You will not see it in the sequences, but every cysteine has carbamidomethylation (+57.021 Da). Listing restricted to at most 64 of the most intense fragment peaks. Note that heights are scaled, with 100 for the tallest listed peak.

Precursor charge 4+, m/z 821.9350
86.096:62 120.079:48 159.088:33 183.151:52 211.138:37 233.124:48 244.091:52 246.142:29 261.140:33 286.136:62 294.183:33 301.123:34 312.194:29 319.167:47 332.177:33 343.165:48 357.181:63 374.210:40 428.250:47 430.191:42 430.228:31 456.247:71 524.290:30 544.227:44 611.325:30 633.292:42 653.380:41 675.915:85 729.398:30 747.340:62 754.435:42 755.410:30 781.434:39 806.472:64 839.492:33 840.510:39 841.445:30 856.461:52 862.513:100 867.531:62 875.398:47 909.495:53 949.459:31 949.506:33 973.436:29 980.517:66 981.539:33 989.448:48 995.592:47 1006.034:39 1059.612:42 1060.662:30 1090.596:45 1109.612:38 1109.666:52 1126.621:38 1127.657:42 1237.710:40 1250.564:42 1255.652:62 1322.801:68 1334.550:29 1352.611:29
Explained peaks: {"y3": 319.167, "y5": 633.292, "y6": 747.340, "y7": 875.398, "y8": 989.448, "y10": 1250.564, "b6": 754.435, "b7": 867.531, "b8": 995.592, "b9": 1109.612, "b10": 1237.710, "b11²⁺": 675.915, "b14²⁺": 862.513, "y4-NH3": 430.191, "y11-NH3": 1334.550, "internal PIT-H2O": 294.183, "internal PIT": 312.194, "internal IPY": 374.210, "immonium L/I": 86.096, "immonium F": 120.079}
Peptide candidates: {"QRLLGWIQNKIPYLPITNFNQNWQDGK": "very high"}
Mods: none
Elemental formula: C152H230N42O40
Monoisotopic mass: 3283.7255 Da
Explained intensity: 35%
Cleavages seen: 13 of 26
Measured neutral mass: 3283.711 Da
Residues the ladder does not order: Q1-W6, P12-L14, P15-T17, N18-F19, W23-Q24, D25-K27

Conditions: Species: Homo sapiens. Shotgun proteome profiling of a human induced pluripotent stem cell line using a long monolithic silica C18 column without prefractionation. Replicate injections were measured to build a protein database; no experimental comparison is designed. The protease here was trypsin. The instrument used was TripleTOF 5600.